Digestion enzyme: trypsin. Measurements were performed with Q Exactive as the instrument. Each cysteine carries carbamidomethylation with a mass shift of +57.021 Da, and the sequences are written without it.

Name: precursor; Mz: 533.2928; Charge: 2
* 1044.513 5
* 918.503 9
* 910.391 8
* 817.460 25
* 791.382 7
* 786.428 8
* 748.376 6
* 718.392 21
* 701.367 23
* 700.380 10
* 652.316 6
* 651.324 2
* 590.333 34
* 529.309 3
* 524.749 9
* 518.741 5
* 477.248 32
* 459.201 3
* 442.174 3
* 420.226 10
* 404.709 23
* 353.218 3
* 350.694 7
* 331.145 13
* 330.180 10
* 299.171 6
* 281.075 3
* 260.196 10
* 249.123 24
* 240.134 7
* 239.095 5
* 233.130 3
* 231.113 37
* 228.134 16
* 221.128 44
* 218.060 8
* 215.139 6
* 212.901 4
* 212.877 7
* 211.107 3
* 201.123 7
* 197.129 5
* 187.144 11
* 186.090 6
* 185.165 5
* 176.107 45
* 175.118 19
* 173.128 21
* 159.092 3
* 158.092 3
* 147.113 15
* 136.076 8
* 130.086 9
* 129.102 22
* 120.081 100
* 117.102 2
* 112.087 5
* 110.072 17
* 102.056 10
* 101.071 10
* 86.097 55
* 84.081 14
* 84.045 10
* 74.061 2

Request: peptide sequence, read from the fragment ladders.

Charge 2+ and m/z 533.2928 put the neutral mass of the precursor at 1064.571 Da.

The y ions, taken from the C-terminus, build up from water plus a proton (19.018):
y1 147.113: +128.095 = K
y2 260.196: +113.083 = L/I
y3 420.226: +160.030 = C(+57.02)
y4 477.248: +57.022 = G
y5 590.333: +113.085 = L/I
y6 718.392: +128.059 = Q
y7 817.460: +99.068 = V
y8 918.503: +101.043 = T
From the last y ion to the whole peptide (MH+): 147.08 = F

Result: FTVQLGCIK, 1064.569 Da (calculated). The ladders do not distinguish L from I.

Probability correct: 0.99
Peak identities: 147.113 (y1 +K) | 260.196 (y2 +I) | 420.226 (y3 +C) | 477.248 (y4 +G) | 590.333 (y5 +L) | 718.392 (y6 +Q) | 817.460 (y7 +V) | 918.503 (y8 +T) | 249.123 (b2 +FT) | 129.102 (y1-H2O) | 130.086 (y1-NH3) | 701.367 (y6-NH3) | 231.113 (b2-H2O) | 330.180 (b3-H2O) | 221.128 (a2) | 173.128 (internal TV-CO) | 201.123 (internal TV) | 218.060 (internal GC) | 228.134 (internal VQ) | 299.171 (internal QLG) | 331.145 (internal LGC) | 459.201 (internal QLGC) | 74.061 (imm. T) | 84.045 (imm. Q-NH3) | 84.081 (imm. K-NH3) | 86.097 (imm. L/I) | 101.071 (imm. Q) | 120.081 (imm. F)